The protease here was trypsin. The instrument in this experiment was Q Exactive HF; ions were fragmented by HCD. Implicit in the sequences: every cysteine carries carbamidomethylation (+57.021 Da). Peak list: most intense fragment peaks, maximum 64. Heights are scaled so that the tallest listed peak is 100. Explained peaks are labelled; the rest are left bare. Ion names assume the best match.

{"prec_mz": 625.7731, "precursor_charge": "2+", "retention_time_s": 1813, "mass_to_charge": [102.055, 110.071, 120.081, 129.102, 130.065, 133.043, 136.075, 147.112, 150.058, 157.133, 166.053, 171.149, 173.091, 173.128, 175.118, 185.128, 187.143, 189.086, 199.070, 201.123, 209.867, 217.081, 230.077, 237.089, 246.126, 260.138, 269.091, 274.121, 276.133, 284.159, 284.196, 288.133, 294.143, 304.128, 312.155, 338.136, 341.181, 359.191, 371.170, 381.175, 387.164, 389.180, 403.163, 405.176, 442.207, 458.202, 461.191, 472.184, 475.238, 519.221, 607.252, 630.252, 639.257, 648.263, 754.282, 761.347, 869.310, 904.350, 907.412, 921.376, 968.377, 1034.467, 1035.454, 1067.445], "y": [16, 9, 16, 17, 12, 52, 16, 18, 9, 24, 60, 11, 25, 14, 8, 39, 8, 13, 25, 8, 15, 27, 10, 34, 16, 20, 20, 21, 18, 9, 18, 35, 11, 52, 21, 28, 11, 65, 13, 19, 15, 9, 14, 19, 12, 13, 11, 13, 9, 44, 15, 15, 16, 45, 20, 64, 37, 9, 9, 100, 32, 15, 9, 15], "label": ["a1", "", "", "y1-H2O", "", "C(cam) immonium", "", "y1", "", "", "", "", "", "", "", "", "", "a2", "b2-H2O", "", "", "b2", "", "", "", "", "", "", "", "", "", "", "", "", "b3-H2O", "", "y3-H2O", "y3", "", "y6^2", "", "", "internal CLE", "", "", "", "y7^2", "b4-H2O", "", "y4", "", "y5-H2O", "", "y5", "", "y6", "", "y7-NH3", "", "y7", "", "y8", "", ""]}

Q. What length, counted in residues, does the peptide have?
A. Length: 10 residues.

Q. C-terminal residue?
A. K = lysine.

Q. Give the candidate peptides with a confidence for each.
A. ESICLECPDK
ID confidence: confident, 99%

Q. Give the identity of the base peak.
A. The identity of the m/z 921.376 peak is y7: the last 7 residues (CLECPDK), charge 1+.